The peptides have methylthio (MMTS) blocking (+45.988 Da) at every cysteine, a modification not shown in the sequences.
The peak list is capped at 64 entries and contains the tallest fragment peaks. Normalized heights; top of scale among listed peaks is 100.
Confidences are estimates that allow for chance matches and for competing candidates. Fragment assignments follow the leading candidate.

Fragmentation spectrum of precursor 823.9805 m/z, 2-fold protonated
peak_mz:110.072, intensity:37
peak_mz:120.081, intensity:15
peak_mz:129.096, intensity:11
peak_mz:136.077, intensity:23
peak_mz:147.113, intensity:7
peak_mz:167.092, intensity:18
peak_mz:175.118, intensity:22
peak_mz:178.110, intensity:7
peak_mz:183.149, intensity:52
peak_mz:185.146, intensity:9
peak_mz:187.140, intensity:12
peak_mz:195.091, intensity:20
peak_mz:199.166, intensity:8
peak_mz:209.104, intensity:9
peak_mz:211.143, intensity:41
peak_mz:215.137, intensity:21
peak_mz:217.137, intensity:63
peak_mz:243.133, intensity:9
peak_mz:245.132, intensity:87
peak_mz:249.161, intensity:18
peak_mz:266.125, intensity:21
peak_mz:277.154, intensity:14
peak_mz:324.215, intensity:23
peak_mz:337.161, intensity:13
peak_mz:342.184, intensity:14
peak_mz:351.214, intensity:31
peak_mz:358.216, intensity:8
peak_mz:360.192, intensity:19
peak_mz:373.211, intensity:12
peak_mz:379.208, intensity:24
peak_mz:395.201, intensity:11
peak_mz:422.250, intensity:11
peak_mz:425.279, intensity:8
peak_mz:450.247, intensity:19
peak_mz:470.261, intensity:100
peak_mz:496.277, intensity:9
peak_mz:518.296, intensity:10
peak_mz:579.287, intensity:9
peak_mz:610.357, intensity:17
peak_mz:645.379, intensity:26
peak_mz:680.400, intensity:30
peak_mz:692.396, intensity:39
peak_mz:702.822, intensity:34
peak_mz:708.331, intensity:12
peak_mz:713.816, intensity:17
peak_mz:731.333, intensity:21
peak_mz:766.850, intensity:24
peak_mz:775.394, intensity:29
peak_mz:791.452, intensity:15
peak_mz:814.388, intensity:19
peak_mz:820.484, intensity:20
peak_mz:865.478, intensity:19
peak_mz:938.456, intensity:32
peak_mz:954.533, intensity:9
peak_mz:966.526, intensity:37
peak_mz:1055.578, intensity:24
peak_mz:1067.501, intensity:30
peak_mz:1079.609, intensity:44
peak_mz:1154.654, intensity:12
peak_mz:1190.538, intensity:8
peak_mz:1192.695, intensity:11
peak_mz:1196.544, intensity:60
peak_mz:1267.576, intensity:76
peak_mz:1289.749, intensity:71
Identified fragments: 147.113 is y1, 373.211 is y3, 470.261 is y4, 680.400 is y6, 865.478 is y8, 966.526 is y9, 1079.609 is y10, 1192.695 is y11, 1289.749 is y12, 645.379 is y12++, 245.132 is b2, 358.216 is b3, 217.137 is a2, 425.279 is internal PILT, 610.357 is internal PILTGQ
Suggested sequence: MLIPILTGQPLPPEK (near certain)
Elemental formula: C77H131N17O20S
Calculated monoisotopic mass: 1645.9477 Da
Precursor mass error: -0.8 ppm
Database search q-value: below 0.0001
Protein: glutathione transferase (GSTT1L, A0A8V1ACT1)
Position in protein: 118-132
Protein's organism: Gallus gallus
Observed mass: 1645.946 Da
Probable co-eluting peptide: IAGHAEEYGAETLER [z=2] - 175.118 is y1, 379.208 is b4, 450.247 is b5, 518.296 is y4, 579.287 is b6, 708.331 is b7, 775.394 is y7, 938.456 is y8, 1067.501 is y9, 1196.544 is y10, 1267.576 is y11

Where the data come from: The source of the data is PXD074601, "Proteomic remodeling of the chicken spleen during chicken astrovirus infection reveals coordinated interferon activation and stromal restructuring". Derived from Gallus gallus. The sample: strain: specific-pathogen-free White Leghorn; material: spleen; time: 4 days post-infection. The peptides come from proteins digested with trypsin. Instrument | Q Exactive.